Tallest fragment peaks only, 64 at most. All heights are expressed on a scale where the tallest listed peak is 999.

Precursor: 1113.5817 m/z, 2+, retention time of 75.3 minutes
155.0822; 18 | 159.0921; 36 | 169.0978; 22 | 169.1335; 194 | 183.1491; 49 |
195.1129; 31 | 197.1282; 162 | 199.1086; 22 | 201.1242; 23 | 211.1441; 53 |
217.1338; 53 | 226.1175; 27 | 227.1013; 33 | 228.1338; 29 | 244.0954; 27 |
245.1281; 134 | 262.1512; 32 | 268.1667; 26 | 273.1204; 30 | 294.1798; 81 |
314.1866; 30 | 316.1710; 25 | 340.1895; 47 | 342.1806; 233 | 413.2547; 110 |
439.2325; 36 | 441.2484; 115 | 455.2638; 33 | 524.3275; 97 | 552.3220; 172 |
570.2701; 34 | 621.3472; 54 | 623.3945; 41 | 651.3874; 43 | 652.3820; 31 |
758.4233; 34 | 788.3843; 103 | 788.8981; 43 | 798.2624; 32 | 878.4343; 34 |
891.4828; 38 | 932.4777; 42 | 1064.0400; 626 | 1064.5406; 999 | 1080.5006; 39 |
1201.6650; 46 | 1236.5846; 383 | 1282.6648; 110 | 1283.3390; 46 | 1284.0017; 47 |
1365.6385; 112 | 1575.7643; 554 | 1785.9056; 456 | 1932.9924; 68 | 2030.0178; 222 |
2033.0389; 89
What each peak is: 621.3472 y4, 1236.5846 y9, 1365.6385 y10 +E, 1575.7643 y12 +PL, 788.3843 y12 2+, 1785.9056 y14 +PL, 2030.0178 y16 +PF, 1064.0400 y17 2+ +P, 197.1282 b2 +VP, 294.1798 b3 +P, 441.2484 b4 +F, 651.3874 b6 +PL, 169.1335 a2, 413.2547 a4, 623.3945 a6, 183.1491 int PL-CO, 195.1129 int PP, 199.1086 int EP-CO, 211.1441 int PL, 217.1338 int PF-CO, 227.1013 int EP, 245.1281 int PF, 340.1895 int PLE, 342.1806 int PPF, 439.2325 int PPFP, 455.2638 int PFPL, 552.3220 int PPFPL, 159.0921 imm(W), 1064.5406 y17 2+ iso1
ID: VPPFPLPLEPC[+57.0215]TQEFLWR - 90%
Modified residues: carbamidomethylation on C11; Error: +6.5 ppm; Source protein: General transcription factor 3C polypeptide 1 (GTF3C1, Q12789); Protein's organism: Homo sapiens

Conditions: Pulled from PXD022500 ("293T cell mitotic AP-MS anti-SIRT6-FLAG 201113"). Taxonomy: Homo sapiens. The study asks how SIRT6 and the anaphase-promoting complex (APC/C) regulate each other during mitosis. HEK293T cells stably expressing FLAG-tagged SIRT6 or an empty vector were arrested in mitosis with paclitaxel, and anti-FLAG immunoprecipitates were analysed by affinity purification mass spectrometry to find SIRT6 interaction partners. The sample: strain: HEK293T; material: cells; treatment: paclitaxel (mitotic arrest); time: mitosis; medium: DMEM with 10% fetal bovine serum; extract: anti-FLAG immunoprecipitation, in-gel digest. The digest was prepared with trypsin. Spectra were recorded on Q Exactive HF using HCD fragmentation.